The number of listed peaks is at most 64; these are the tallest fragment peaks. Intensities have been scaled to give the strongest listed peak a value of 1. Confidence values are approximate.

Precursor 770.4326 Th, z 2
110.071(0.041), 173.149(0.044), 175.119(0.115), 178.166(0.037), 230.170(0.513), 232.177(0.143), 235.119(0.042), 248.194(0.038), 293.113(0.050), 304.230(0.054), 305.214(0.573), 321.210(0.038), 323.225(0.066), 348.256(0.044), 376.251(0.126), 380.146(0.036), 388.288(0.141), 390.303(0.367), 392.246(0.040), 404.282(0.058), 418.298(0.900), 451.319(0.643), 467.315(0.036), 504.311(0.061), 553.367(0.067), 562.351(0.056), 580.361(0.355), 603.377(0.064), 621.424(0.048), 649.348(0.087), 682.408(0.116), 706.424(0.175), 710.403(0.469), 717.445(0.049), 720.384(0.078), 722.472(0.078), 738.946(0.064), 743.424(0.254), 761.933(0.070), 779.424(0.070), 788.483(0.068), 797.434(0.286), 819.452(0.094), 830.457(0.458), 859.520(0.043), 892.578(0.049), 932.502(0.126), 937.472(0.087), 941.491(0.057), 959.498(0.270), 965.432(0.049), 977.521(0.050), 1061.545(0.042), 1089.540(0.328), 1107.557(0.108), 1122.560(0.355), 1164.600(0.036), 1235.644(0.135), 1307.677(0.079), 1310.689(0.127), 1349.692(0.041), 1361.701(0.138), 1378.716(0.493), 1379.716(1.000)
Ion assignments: y_1 +K(tmtpro) (451.32) | y_2 +E (580.36) | y_3 +Y (743.42) | y_4 +S (830.46) | y_5 +E (959.50) | y_6 +Y (1122.56) | b_1 +(tmtpro)-L (418.30) | b_3 +YE (710.40) | b_4 +S (797.43) | b_6 +YE (1089.54) | y_2-H2O (562.35) | y_5-H2O (941.49) | b_4-H2O (779.42) | a_1 (390.30) | a_2 (553.37) | a_3 (682.41) | a_6 (1061.55) | YE internal (293.11) | YES internal (380.15) | cleaved tag (305.21)
Putative peptide: (tmtpro)-LYESYEK(tmtpro)
Confidence in the match: 0.99
Competing matches: none
Molecular formula: C59[13C]14H112N10[15N]4O21 | Calculated mass: 1538.8478 Da | Backbone bonds with an ion: 6 of 6 | Protein: Ribonucleoside-diphosphate reductase large subunit (Rrm1, P07742) | Residues: 370-376 | Measured neutral mass: 1538.851 Da | Order taken from the database: none

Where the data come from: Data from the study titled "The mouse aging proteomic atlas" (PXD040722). Organism of origin: Mus musculus. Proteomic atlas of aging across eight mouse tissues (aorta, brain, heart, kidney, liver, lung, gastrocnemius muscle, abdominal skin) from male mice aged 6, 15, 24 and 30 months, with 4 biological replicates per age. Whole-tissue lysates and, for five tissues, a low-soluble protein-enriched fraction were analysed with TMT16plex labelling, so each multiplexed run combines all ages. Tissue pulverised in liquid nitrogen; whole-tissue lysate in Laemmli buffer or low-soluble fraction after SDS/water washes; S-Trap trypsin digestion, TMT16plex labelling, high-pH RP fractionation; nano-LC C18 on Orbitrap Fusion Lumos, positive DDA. Experimental condition: strain: C57BL/6J; genotype: wild type; mixed in run: ages 6, 15, 24 and 30 months. The digestion used trypsin. Mass spectrometer used: Orbitrap Fusion Lumos.